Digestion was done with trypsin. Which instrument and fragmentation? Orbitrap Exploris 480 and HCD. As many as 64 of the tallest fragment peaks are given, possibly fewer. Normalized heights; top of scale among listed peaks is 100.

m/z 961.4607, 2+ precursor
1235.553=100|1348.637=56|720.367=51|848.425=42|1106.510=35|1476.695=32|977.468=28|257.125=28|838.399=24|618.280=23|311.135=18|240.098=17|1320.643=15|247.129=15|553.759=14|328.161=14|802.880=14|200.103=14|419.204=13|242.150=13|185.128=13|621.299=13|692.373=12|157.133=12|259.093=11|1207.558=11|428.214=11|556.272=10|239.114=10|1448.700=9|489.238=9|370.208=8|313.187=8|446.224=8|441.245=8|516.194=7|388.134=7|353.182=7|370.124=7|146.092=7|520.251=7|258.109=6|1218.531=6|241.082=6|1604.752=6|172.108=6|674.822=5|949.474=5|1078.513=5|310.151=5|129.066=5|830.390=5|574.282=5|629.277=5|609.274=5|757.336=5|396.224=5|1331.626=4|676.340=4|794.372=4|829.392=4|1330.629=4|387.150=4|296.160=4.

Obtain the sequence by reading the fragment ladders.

The neutral mass is 1920.907 Da for the 2+ precursor at m/z 961.4607.

y ladder, read from the C-terminal end, beginning with water plus a proton (19.018):
y2 247.129: +228.111 = perhaps D + L/I, or E + V, or M + P (order unknown)
y4 446.224: +199.095 = perhaps A + Q (order unknown)
y5 574.282: +128.058 = Q
From the last y ion to the whole peptide (MH+): 1347.63 = a gap of unknown composition

Here is the b series, read from the N-terminus and starting from a proton (1.007):
b? 419.204: +418.197 = a gap of unknown composition
b? 520.251: +101.047 = T
b? 621.299: +101.048 = T
b? 720.367: +99.068 = V
b? 848.425: +128.058 = Q
b? 977.468: +129.043 = E
b? 1106.510: +129.042 = E
b? 1235.553: +129.043 = E
b? 1348.637: +113.084 = L/I
b? 1476.695: +128.058 = Q
b? 1604.752: +128.057 = Q
(MH+ - H2O) less the final b ion: 299.15 = perhaps L/I + W (order unknown)

From b 1604.752, y 247.129 and the neutral mass: 71.04 = A

So far the sequence reads [gap 418.197]TTVQEEELQQA[gap 228.111], with masses in place of the unread parts. Any L could be I.

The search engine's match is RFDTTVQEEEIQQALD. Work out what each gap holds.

418.197: RFD, 418.196 by calculation
228.111: LD, 228.111 by calculation
Its calculated mass is 1920.907 Da, and the precursor gives 1920.907.

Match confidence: 99%
Labelled peaks:
* 1235.553 = b10
* 1348.637 = b11
* 720.367 = b6
* 848.425 = b7
* 1106.510 = b9
* 1476.695 = b12
* 977.468 = b8
* 257.125 = internal QQ
* 838.399 = b14++
* 618.280 = b10++
* 240.098 = internal QE-H2O
* 1320.643 = a11
* 247.129 = y2
* 553.759 = b9++
* 328.161 = internal QQA
* 802.880 = b13++
* 200.103 = internal QA
* 419.204 = b3
* 242.150 = internal IQ
* 185.128 = internal AL
* 621.299 = b5
* 692.373 = a6
* 157.133 = internal AL-CO
* 259.093 = internal EE
* 1207.558 = a10
* 428.214 = y4-H2O
* 556.272 = y5-H2O
* 1448.700 = a12
* 489.238 = b8++
* 370.208 = internal IQQ
* 313.187 = internal QAL
* 446.224 = y4
* 441.245 = internal IQQA
* 516.194 = internal QEEE
* 388.134 = internal EEE
* 370.124 = internal EEE-H2O
* 520.251 = b4
* 258.109 = internal QE
* 1218.531 = b10-NH3
* 241.082 = internal EE-H2O
* 1604.752 = b13
* 172.108 = internal QA-CO
* 674.822 = b11++
* 949.474 = a8
* 1078.513 = a9
* 574.282 = y5
* 609.274 = b10-H2O++
* 1331.626 = b11-H2O isotope
* 794.372 = b13-NH3++
* 829.392 = b14-H2O++
* 1330.629 = b11-H2O
* 387.150 = internal QEE